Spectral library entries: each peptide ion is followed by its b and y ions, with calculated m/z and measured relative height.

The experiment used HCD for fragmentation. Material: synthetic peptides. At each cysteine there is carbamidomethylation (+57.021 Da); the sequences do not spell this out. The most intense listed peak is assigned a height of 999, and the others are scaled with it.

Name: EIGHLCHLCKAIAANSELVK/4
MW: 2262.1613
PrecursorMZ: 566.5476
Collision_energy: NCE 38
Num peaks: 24
147.113 999 y1
243.134 231 b2
246.181 689 y2
359.265 500 y3
424.198 41 b7(2+)
437.214 114 b4
488.308 192 y4
550.298 157 b5
560.755 148 b9(2+)
575.340 618 y5
624.802 33 b10(2+)
660.321 148 b11(2+)
673.336 141 b18(3+)
674.352 31 y18(3+)
689.383 678 y6
710.329 97 b6
760.420 666 y7
831.457 480 y8
847.388 51 b7
857.442 39 y15(2+)
944.541 134 y9
960.472 112 b8
1015.578 78 y10
1120.503 149 b9

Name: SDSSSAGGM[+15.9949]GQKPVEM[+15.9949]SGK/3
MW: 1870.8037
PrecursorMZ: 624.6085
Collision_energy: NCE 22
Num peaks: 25
203.066 513 b2
290.098 206 b3
291.166 5 y3
377.130 67 b4
382.186 31 y7(2+)
438.202 7 y4
446.234 36 y8(2+)
464.162 59 b5
535.199 109 b6
538.774 32 y10(2+)
555.230 26 b12(2+)
567.244 10 y5
592.221 14 b7
612.292 21 y11(2+)
640.802 135 y12(2+)
669.313 923 y13(2+)
704.832 704 y14(2+)
717.812 6 b15(2+)
748.348 857 y15(2+)
763.365 78 y7
791.864 499 y16(2+)
835.380 999 y17(2+)
892.893 43 y18(2+)
981.358 16 b11
1109.453 6 b12

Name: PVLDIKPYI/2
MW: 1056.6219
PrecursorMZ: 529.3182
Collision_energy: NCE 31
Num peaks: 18
132.102 48 y1
197.128 999 b2
295.165 104 y2
310.213 127 b3
382.239 47 b7(2+)
392.218 746 y3
425.239 369 b4
431.258 7 y7(2+)
463.771 71 b8(2+)
520.313 293 y4
538.324 74 b5
633.397 247 y5
666.419 60 b6
748.424 260 y6
763.471 18 b7
861.508 645 y7
926.535 31 b8
960.576 181 y8

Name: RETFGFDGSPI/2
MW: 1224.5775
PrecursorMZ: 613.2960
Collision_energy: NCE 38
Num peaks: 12
132.102 9 y1
229.155 999 y2
286.151 15 b2
316.187 15 y3
387.199 16 b3
499.222 3 b9(2+)
534.267 36 b4
591.289 83 b5
738.357 59 b6
853.384 207 b7
910.405 91 b8
997.437 147 b9

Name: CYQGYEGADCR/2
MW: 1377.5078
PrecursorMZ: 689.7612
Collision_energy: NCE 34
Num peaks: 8
175.119 457 y1
324.101 377 b2
335.150 999 y2
452.160 227 b3
578.235 503 y5
707.278 390 y6
927.362 973 y8
1055.421 699 y9

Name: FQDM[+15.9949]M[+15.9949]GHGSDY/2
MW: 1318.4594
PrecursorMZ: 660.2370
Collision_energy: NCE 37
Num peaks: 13
182.081 883 y1
276.134 904 b2
297.108 640 y2
384.140 83 y3
391.161 449 b3
441.162 124 y4
512.187 553 b9(2+)
538.197 106 b4
578.221 999 y5
635.242 776 y6
782.277 305 y7
929.313 120 y8
1044.340 313 y9

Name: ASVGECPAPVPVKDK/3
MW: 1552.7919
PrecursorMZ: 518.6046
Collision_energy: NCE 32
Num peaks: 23
147.113 269 y1
159.076 285 b2
258.145 73 b3
262.140 103 y2
293.682 70 y5(2+)
390.235 121 y3
391.742 63 y7(2+)
444.209 76 b5
475.787 100 y9(2+)
489.303 50 y4
555.802 372 y10(2+)
586.356 999 y5
604.240 205 b6
620.324 63 y11(2+)
648.834 452 y12(2+)
698.369 191 y13(2+)
701.292 65 b7
741.885 67 y14(2+)
772.329 131 b8
782.477 729 y7
853.514 62 y8
950.567 552 y9
1110.598 50 y10

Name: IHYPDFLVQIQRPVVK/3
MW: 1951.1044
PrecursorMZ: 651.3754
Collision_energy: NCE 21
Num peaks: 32
147.113 46 y1
246.181 17 y2
251.150 597 b2
363.735 5 y6(2+)
414.214 355 b3
420.277 6 y7(2+)
442.302 18 y4
443.727 8 b7(2+)
484.306 14 y8(2+)
493.261 11 b8(2+)
533.840 15 y9(2+)
557.290 16 b9(2+)
590.382 4 y10(2+)
598.404 9 y5
626.293 9 b5
663.916 45 y11(2+)
677.861 4 b11(2+)
721.430 9 y12(2+)
726.462 27 y6
755.912 12 b12(2+)
769.956 665 y13(2+)
773.362 9 b6
839.546 21 y7
851.488 999 y14(2+)
853.972 23 b14(2+)
886.446 26 b7
903.507 44 b15(2+)
920.017 16 y15(2+)
967.605 21 y8
985.514 13 b8
1066.673 8 y9
1113.573 9 b9

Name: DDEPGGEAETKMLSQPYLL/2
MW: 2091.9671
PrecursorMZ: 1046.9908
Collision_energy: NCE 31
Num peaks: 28
231.061 158 b2
245.186 216 y2
360.104 125 b3
408.249 53 y3
457.157 24 b4
505.302 999 y4
571.199 32 b6
633.361 47 y5
687.298 30 b13(2+)
700.242 98 b7
730.814 12 b14(2+)
771.279 58 b8
794.843 56 b15(2+)
843.370 73 b16(2+)
867.443 106 y16(2+)
900.322 65 b9
924.901 29 b17(2+)
964.517 19 y8
1001.369 54 b10
1092.612 45 y9
1129.464 21 b11
1193.660 49 y10
1260.505 78 b12
1322.702 26 y11
1373.589 79 b13
1393.740 41 y12
1460.621 24 b14
1588.680 21 b15

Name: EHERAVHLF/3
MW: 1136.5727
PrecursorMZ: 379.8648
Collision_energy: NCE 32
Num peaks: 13
166.086 999 y1
267.109 175 b2
279.170 200 y2
312.148 73 b5(2+)
361.683 127 b6(2+)
430.212 235 b7(2+)
436.243 38 y7(2+)
486.754 48 b8(2+)
504.772 32 y8(2+)
552.253 66 b4
623.290 229 b5
722.358 999 b6
859.417 138 b7